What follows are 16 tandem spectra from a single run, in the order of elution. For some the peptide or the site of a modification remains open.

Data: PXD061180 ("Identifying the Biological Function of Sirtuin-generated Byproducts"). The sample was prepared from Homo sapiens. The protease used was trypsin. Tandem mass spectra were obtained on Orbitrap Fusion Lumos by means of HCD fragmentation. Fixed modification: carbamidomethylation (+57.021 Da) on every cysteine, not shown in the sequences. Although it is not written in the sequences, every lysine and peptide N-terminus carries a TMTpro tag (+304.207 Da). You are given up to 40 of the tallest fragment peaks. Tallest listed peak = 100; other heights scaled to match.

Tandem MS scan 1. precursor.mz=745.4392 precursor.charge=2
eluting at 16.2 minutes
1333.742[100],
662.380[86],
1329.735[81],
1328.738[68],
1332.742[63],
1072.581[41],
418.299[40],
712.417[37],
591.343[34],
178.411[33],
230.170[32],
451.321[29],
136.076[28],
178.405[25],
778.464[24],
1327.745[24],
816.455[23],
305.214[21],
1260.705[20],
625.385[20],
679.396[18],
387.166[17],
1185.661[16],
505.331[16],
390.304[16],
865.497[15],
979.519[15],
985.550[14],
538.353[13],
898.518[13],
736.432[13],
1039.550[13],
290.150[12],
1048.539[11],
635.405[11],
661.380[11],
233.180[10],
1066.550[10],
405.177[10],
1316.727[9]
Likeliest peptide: LSSSVSSSK
How sure: 0.99
Error: -0.4 ppm | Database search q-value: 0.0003 | Source protein: DNA damage-binding protein 1 (DDB1, Q16531) | Residues whose order the peaks leave open: none
What each peak is: 1072.581 is y8; 418.299 is b1; 712.417 is y4; 451.321 is y1; 778.464 is b5; 305.214 is cleaved tag; 625.385 is y3; 679.396 is b4; 505.331 is b2; 390.304 is a1; 865.497 is b6; 985.550 is y7; 538.353 is y2; 898.518 is y6; 736.432 is parent-18(2+); 661.380 is b4-18

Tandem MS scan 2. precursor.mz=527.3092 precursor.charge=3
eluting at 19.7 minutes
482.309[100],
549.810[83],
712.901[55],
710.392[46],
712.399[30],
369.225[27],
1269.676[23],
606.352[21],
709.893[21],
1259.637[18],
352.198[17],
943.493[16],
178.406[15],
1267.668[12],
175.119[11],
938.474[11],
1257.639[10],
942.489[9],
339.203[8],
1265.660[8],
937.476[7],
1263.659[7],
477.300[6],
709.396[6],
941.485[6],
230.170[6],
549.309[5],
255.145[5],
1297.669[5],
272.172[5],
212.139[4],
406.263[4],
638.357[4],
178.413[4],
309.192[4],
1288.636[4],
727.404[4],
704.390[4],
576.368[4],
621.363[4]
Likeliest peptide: TAVM[+15.9949]IKDR + a sodium ion in place of a proton (+21.982 Da) (site open)
How sure: 0.25
Other contenders: TKQNMPPR, 0.15
What each peak is for the leading candidate: 175.119 is y1; 477.300 is b2; 406.263 is b1; 727.404 is y3-17; 576.368 is b3

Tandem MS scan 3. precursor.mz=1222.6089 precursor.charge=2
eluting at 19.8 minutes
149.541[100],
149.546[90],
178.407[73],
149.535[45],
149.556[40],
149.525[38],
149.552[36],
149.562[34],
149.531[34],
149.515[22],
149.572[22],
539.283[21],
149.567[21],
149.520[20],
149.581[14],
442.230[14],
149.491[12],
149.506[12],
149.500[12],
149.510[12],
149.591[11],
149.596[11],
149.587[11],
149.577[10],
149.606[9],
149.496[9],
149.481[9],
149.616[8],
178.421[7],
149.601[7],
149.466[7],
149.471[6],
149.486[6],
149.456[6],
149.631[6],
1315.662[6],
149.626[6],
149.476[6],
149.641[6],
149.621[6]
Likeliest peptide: QQAAYYGQTPGPGGPQPPPTQ
How sure: 0.60
What each peak is: 539.283 is y5; 442.230 is y4; 1315.662 is b9

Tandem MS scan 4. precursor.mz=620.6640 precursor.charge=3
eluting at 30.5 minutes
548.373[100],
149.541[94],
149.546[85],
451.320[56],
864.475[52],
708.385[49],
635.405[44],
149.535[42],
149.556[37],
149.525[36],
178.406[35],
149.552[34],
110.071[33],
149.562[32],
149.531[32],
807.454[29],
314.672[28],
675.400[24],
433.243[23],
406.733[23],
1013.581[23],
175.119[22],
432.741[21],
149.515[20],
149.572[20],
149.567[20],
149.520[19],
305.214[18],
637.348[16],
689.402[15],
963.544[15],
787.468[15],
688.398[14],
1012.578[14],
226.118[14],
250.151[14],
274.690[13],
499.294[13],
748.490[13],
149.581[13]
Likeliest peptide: GHEMSPQVATLIDR as its M+2 isotope
How sure: 0.50
What each peak is: 110.071 is imm(H); 314.672 is b3(2+); 1013.581 is y9+i; 175.119 is y1; 305.214 is cleaved tag; 689.402 is y6+i; 787.468 is y7; 688.398 is y6; 1012.578 is y9; 250.151 is b2(2+); 499.294 is b2

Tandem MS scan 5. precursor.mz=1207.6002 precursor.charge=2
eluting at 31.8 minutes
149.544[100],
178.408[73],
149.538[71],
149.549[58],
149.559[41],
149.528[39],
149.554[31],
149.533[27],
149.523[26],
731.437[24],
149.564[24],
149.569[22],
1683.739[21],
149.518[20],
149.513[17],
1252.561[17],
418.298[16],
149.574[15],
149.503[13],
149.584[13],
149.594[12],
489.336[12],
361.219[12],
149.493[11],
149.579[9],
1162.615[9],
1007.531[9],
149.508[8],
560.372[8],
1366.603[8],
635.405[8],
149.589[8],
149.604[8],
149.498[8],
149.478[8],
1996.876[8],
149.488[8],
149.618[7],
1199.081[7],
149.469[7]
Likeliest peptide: LAAGNPGYNPYVECQDSVR
How sure: 0.80
What each peak is: 731.437 is b5; 1683.739 is y14; 1252.561 is y10; 418.298 is b1; 489.336 is b2; 361.219 is y3; 1162.615 is b9; 560.372 is b3; 1366.603 is y11; 1996.876 is y18; 1199.081 is parent-17(2+)

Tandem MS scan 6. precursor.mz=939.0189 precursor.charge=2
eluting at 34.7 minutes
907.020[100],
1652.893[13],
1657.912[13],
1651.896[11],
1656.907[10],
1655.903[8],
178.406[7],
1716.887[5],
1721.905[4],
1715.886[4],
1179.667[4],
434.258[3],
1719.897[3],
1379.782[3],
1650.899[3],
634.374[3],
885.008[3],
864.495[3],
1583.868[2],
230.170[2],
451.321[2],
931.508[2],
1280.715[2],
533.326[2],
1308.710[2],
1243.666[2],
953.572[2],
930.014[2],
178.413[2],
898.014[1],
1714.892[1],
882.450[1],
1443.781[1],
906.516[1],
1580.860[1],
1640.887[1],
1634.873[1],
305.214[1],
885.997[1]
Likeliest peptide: EVTPEGLQM[+15.9949]VK and a sodium ion in place of a proton (+21.982 Da), position not fixed by the fragments
How sure: 0.40
What each peak is: 907.020 is parent-64(2+); 1179.667 is y8-64; 434.258 is b1; 1379.782 is y10-64; 634.374 is b3; 451.321 is y1; 1280.715 is y9-64; 533.326 is b2; 1243.666 is y8; 930.014 is parent-18(2+); 882.450 is b5; 1443.781 is y10; 305.214 is cleaved tag

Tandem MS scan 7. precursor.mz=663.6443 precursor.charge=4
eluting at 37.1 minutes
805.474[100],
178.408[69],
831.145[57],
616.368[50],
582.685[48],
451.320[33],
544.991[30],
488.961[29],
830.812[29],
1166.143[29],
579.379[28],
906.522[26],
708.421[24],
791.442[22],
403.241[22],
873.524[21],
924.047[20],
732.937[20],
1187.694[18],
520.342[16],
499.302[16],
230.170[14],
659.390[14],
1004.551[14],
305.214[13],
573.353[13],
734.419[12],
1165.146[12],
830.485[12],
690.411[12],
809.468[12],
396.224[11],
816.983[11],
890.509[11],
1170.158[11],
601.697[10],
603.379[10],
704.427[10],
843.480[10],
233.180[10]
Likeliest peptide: NLAMGVN[+0.9840]LTSM[+15.9949]SKILK as its M+2 isotope
How sure: 0.55
Other contenders: NLAMGVNLTSM[+15.9949]SKILK as its M+3 isotope, 0.10
What each peak is for the leading candidate: 451.320 is y1; 791.442 is b5; 305.214 is cleaved tag; 734.419 is b4; 890.509 is b6; 603.379 is b3

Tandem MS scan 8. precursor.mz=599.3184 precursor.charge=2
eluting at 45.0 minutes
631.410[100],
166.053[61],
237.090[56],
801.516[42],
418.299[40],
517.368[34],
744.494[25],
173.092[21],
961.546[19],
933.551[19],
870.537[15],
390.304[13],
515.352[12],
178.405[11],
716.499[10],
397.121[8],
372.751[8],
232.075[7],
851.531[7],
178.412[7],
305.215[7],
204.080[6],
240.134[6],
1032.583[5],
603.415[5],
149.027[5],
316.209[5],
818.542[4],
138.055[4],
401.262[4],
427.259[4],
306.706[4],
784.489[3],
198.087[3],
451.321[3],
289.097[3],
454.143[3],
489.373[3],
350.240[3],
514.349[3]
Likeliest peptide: LVNLGCAM[+15.9949]
How sure: 0.99
Error: +0.4 ppm | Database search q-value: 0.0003 | Source protein: Adenosylhomocysteinase (AHCY, P23526) | Residues whose order the peaks leave open: none
What each peak is: 631.410 is b3; 166.053 is y1; 237.090 is y2; 801.516 is b5; 418.299 is b1; 517.368 is b2; 744.494 is b4; 173.092 is y2-64; 961.546 is b6; 933.551 is a6; 390.304 is a1; 716.499 is a4; 397.121 is y3; 232.075 is internal CA; 305.215 is cleaved tag; 204.080 is internal CA-28; 1032.583 is b7; 603.415 is a3; 784.489 is b5-17; 289.097 is internal GCA; 454.143 is y4; 489.373 is a2

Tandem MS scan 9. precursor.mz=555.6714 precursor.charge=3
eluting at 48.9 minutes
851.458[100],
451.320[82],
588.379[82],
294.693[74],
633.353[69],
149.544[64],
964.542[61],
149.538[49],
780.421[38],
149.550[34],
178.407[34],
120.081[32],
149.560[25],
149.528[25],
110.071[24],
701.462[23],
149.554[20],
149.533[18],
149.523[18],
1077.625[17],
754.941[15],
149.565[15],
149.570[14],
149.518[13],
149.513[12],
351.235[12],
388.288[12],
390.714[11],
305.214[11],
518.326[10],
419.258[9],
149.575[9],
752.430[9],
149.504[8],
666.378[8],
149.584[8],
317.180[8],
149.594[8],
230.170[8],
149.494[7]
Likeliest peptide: NVDFALIHK
How sure: 0.99
Error: +1.0 ppm | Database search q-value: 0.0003 | Residues whose order the peaks leave open: none
What each peak is: 851.458 is b5; 451.320 is y1; 588.379 is y2; 294.693 is y2(2+); 633.353 is b3; 964.542 is b6; 780.421 is b4; 120.081 is imm(F); 110.071 is imm(H); 701.462 is y3; 1077.625 is b7; 351.235 is y3(2+); 305.214 is cleaved tag; 518.326 is b2; 419.258 is b1; 752.430 is a4

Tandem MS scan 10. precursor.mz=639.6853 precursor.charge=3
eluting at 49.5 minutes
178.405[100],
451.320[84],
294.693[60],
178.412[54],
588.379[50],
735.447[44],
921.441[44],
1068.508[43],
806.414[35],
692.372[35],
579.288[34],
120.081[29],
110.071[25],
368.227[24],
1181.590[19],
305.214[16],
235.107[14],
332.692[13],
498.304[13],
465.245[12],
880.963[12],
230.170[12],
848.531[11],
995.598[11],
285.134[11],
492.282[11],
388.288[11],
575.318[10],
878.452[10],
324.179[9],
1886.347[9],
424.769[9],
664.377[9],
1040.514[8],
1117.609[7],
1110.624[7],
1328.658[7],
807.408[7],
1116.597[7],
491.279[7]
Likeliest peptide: CNINN[+0.9840]FIFHK as its M+1 isotope
How sure: 0.90
Source protein: Protein kinase C delta type (PRKCD, Q05655) | Residues whose order the peaks leave open: none
What each peak is: 451.320 is y1; 294.693 is y2(2+); 588.379 is y2; 735.447 is y3; 921.441 is b5; 1068.508 is b6; 806.414 is b4; 692.372 is b3; 579.288 is b2; 120.081 is imm(F); 110.071 is imm(H); 368.227 is y3(2+); 1181.590 is b7; 305.214 is cleaved tag; 498.304 is y5(2+); 465.245 is b1; 848.531 is y4; 995.598 is y5; 285.134 is internal FH; 424.769 is y4(2+); 664.377 is a3; 1040.514 is a6; 1110.624 is y6; 1328.658 is b8

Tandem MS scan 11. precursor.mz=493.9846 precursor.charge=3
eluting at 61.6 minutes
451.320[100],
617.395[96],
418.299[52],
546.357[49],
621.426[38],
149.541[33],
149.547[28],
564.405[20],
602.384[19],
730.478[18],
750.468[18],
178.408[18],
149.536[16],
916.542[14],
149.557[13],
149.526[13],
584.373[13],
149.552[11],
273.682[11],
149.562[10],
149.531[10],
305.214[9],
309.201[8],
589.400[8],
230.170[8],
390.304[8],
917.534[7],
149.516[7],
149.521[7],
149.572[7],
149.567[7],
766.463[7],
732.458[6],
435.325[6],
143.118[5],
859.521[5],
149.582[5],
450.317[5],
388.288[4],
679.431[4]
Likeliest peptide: LQALEGLK
How sure: 0.99
Error: +0.1 ppm | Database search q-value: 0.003 | Source protein: Small ribosomal subunit protein eS19 (RPS19, P39019) | Residues whose order the peaks leave open: none
What each peak is: 451.320 is y1; 617.395 is b3; 418.299 is b1; 546.357 is b2; 621.426 is y3; 564.405 is y2; 730.478 is b4; 750.468 is y4; 916.542 is b6; 305.214 is cleaved tag; 589.400 is a3; 390.304 is a1; 732.458 is y4-18; 859.521 is b5

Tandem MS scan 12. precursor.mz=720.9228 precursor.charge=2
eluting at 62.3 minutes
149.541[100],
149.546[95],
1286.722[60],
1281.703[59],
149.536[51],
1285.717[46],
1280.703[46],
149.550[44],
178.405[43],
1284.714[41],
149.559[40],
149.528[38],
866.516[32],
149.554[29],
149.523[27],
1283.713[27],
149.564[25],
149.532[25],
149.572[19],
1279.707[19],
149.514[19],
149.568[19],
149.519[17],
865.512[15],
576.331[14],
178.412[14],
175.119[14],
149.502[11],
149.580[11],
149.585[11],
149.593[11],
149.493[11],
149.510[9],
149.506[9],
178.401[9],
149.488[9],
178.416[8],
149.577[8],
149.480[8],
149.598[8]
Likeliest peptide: GVDLVTYITR
How sure: 0.35
What each peak is: 865.512 is y7; 576.331 is b3; 175.119 is y1

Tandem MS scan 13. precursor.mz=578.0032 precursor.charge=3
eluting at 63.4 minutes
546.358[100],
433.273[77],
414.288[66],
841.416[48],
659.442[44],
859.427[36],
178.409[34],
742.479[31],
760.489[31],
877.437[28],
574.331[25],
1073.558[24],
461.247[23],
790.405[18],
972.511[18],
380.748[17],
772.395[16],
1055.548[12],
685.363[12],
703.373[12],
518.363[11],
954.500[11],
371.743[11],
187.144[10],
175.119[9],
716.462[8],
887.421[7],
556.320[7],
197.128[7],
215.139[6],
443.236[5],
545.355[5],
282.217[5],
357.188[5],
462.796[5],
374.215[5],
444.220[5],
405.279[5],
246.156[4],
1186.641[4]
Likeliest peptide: QLLTLS[-18.0106]SELSQAR
How sure: 0.75
Other contenders: QLLTLSS[-18.0106]ELSQAR, 0.10
Source protein: Ezrin (EZR, P15311)
What each peak is for the leading candidate: 546.358 is b2; 433.273 is b1; 841.416 is y8-18; 659.442 is b3; 859.427 is y8; 742.479 is b4-18; 760.489 is b4; 574.331 is y5; 1073.558 is y10; 461.247 is y4; 790.405 is y7; 972.511 is y9; 772.395 is y7-18; 1055.548 is y10-18; 685.363 is y6-18; 703.373 is y6; 518.363 is a2; 954.500 is y9-18; 187.144 is internal LT-28; 175.119 is y1; 556.320 is y5-18; 197.128 is internal LT-18; 215.139 is internal LT; 443.236 is y4-18; 357.188 is y3-17; 374.215 is y3; 444.220 is y4-17; 405.279 is a1; 246.156 is y2; 1186.641 is y11

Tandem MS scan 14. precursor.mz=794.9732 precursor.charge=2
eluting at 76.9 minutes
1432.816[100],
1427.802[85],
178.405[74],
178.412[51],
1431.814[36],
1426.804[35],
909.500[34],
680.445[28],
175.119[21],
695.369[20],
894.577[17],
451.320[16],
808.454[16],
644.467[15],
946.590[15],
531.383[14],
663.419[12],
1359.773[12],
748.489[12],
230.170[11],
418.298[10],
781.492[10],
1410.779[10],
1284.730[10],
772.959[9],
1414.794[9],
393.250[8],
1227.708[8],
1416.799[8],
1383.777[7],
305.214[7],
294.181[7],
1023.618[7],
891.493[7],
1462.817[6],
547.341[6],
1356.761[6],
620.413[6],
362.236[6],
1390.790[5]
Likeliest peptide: GGFEITPPVVLR
How sure: 0.99
Error: +0.6 ppm | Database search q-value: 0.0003 | Source protein: Nucleophosmin (NPM1, P06748) | Residues whose order the peaks leave open: G2-F3, P7-L11
What each peak is: 909.500 is b6; 680.445 is y6; 175.119 is y1; 695.369 is b4; 894.577 is y8; 808.454 is b5; 663.419 is y6-17; 781.492 is y7; 393.250 is internal PPVV; 1227.708 is y11; 305.214 is cleaved tag; 294.181 is internal PPV; 1023.618 is y9; 891.493 is b6-18; 362.236 is b1

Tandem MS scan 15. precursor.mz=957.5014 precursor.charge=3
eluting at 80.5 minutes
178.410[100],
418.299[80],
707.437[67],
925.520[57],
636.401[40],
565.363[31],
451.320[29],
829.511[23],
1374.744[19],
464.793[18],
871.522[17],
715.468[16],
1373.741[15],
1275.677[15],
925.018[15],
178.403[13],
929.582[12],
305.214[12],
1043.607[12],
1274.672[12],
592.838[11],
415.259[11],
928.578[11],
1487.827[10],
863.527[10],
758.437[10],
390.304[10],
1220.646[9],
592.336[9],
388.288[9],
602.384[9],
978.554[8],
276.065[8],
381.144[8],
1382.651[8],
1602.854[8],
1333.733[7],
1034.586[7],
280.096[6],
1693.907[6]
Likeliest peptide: IPSLNVDCAVLDCEDGVAANK as its M+2 isotope
How sure: 0.99
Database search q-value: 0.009 | Source protein: Citramalyl-CoA lyase, mitochondrial (CLYBL, Q8N0X4) | Residues whose order the peaks leave open: P2-S3, C8-A9, D12-E14, G16-V17
What each peak is: 418.299 is b1; 707.437 is y4; 636.401 is y3; 565.363 is y2; 451.320 is y1; 829.511 is b5; 1374.744 is b10+i; 715.468 is b4; 1373.741 is b10; 1275.677 is b9+i; 929.582 is b6+i; 305.214 is cleaved tag; 1043.607 is b7; 1274.672 is b9; 928.578 is b6; 863.527 is y6; 390.304 is a1; 602.384 is b3; 978.554 is y7; 276.065 is internal DC; 1382.651 is y10

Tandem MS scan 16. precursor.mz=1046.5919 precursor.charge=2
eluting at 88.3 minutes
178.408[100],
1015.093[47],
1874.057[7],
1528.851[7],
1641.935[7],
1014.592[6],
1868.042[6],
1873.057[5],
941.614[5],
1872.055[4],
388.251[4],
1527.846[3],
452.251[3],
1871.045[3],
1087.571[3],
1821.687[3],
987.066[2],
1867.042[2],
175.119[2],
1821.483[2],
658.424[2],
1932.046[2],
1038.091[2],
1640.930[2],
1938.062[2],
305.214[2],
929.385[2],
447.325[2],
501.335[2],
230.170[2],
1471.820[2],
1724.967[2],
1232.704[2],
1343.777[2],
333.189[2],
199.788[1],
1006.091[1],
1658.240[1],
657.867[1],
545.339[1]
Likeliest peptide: M[+15.9949]IGGASQADLAVLVISAR
How sure: 0.90
Error: +0.5 ppm | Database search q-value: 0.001 | Residues whose order the peaks leave open: G3-D9, L10-V12, V14-I15, S16-A17
What each peak is: 1014.592 is parent-64(2+); 941.614 is y9; 1527.846 is y16; 452.251 is b1; 1087.571 is b9-64; 175.119 is y1; 658.424 is y6; 1640.930 is y17; 305.214 is cleaved tag; 501.335 is b2-64; 333.189 is y3; 545.339 is y5